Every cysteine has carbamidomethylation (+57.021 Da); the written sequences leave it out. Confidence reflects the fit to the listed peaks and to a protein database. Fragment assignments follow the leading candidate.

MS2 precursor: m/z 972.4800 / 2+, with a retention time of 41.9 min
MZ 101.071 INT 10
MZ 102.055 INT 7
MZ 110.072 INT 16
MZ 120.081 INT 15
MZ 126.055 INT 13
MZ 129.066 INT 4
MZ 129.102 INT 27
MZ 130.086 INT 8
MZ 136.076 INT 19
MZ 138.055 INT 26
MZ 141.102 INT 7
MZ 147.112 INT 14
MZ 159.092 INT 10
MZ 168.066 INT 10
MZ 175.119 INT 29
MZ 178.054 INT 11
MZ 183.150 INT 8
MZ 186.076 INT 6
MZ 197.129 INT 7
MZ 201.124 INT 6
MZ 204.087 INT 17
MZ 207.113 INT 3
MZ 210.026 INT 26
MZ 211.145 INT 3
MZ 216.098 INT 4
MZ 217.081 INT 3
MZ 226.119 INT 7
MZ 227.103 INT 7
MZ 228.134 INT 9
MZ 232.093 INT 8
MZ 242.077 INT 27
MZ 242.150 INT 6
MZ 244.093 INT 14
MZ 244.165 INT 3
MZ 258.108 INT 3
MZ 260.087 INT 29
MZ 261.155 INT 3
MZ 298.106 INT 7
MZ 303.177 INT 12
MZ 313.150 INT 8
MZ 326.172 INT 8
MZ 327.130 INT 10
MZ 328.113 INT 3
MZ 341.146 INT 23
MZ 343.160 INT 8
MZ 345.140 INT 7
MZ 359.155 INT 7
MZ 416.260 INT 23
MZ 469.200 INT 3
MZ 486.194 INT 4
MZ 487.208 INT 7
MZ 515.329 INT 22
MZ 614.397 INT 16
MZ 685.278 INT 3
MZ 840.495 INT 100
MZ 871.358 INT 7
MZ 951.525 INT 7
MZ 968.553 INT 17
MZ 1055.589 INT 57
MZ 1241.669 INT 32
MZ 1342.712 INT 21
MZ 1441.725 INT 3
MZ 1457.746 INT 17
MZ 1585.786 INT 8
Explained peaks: y1+ = 175.12, y2+ = 303.18, y3+ = 416.26, y4+ = 515.33, y5+ = 614.40, y7+ = 840.50, y8+ = 968.55, y9+ = 1055.59, y10+ = 1241.67, y11+ = 1342.71, y12+ = 1457.75, y13+ = 1585.79, b3+ = 260.09, b4+ = 359.16, b5+ = 487.21, y8-NH3+ = 951.53, b3-H2O+ = 242.08, b4-H2O+ = 341.15, b5-H2O+ = 469.20, b7-H2O+ = 685.28, b8-H2O+ = 871.36, a3+ = 232.09, int(SQ) = 216.10, int(DT) = 217.08, int(QP) = 226.12, int(PE) = 227.10, int(VQ) = 228.13, int(LQ) = 242.15, int(QD) = 244.09, int(SQP) = 313.15, int(PEV) = 326.17, int(QDT-H2O) = 327.13, int(VQD) = 343.16, int(QDT) = 345.14, imm Q = 101.07, imm E = 102.06, imm W = 159.09
Candidate sequences:
1. DGSVQDTWSQPEVVLQR (99%)
Formula: C83H130N24O30; Theoretical neutral mass: 1942.9385 Da; Mass error: +3.6 ppm; Explained intensity: 69%; Bond coverage: 13 of 16; Protein match: Cilia- and flagella-associated protein 46 (CFAP46, Q8IYW2); Residues: 627-643; Observed mass: 1942.945 Da; Order taken from the database: D1-S3, P11-E12

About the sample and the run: Organism(s): Homo sapiens. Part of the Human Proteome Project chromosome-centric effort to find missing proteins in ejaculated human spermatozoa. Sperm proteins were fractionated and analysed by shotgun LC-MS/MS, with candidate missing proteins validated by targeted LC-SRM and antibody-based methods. Ejaculated human spermatozoa proteins fractionated and trypsin-digested; shotgun LC-MS/MS on Q Exactive instruments, with targeted LC-SRM and immunohistochemistry validation. Protein digestion was performed with trypsin. MS2 fragmentation method: HCD.